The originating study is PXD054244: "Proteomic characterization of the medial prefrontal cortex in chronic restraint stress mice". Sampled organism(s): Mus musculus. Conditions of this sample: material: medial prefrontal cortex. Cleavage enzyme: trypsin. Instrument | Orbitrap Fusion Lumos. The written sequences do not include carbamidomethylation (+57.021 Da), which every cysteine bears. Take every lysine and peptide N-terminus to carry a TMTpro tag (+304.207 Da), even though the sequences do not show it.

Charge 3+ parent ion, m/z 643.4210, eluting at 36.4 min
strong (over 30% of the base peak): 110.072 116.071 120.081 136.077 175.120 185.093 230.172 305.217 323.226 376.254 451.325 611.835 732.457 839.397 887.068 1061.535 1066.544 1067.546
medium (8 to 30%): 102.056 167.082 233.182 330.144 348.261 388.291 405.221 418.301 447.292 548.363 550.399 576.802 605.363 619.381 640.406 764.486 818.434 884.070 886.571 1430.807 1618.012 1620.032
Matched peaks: 451.325 y1 +K, 550.399 y2 +V, 764.486 y4 +DV, 376.254 b1 +A, 447.292 b2 +A, 619.381 b4 +TA, 732.457 b5 +L, 640.406 b7²⁺ +KD, 348.261 a1, 305.217 intact tag
Peptide matches:
  AATALKDVVK (confidence 99%)
Chemical formula: C69[13C]21H157N15[15N]6O23
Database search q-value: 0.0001
Protein: Protein disulfide-isomerase A6 (Pdia6, Q922R8)
Observed mass: 1927.241 Da